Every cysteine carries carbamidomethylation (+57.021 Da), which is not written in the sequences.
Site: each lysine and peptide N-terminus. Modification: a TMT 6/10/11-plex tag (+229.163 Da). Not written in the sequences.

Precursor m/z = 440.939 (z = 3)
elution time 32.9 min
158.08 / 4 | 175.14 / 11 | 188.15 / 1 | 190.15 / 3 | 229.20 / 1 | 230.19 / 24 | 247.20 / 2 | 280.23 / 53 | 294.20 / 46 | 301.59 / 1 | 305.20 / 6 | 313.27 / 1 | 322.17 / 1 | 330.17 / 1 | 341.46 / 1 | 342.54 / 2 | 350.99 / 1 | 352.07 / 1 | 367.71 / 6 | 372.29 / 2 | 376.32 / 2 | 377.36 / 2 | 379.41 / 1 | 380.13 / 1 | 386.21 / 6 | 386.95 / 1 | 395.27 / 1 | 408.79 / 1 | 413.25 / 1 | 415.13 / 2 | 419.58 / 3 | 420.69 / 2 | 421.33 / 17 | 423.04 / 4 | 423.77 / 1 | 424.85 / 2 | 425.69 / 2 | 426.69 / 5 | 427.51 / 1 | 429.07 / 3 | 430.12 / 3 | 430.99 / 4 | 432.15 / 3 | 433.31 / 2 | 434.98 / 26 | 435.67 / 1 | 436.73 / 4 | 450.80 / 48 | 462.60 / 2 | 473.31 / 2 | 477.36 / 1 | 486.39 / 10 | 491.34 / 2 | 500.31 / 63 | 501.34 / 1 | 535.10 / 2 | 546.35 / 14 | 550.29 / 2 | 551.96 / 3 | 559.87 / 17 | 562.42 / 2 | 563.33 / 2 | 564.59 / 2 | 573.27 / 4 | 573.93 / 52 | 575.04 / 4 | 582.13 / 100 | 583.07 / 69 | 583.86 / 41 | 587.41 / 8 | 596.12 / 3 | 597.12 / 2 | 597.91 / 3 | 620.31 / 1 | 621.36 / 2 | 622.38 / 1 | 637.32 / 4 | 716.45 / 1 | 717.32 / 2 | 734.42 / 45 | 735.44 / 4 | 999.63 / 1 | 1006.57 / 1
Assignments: {"175.14": "y1 +R", "421.33": "y3 +VF", "637.32": "y5 +SE", "734.42": "y6 +P", "367.71": "y6^2+", "587.41": "b1 +K", "294.20": "b1^2+", "386.21": "b3^2+ +PS", "450.80": "b4^2+ +E", "500.31": "b5^2+ +V", "573.93": "b6^2+ +F", "158.08": "y1-17", "305.20": "y2-17", "434.98": "p-18^3+", "735.44": "y6 iso1"}
Possible identities:
1. KPSEVFR [99%]
Cleavages seen: 6 of 6 | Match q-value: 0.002 | Stretches of unproven order: none

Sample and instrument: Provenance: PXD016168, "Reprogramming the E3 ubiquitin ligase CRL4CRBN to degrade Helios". The material is from Homo sapiens. Experimental condition: run type: fraction series; strain: Jurkat; material: cells; health: T-cell acute lymphoblastic leukemia cell line; time: 4 hours; tmt channels: vehicle (DMSO) x3, ALV1 1 µM, ALV2 1 µM; fraction: 10. Digestion protease: trypsin. The peptide ions were fragmented by CID; the mass spectrometer was Orbitrap Fusion Lumos. Fragments were measured at unit resolution, so match them within 0.5 m/z.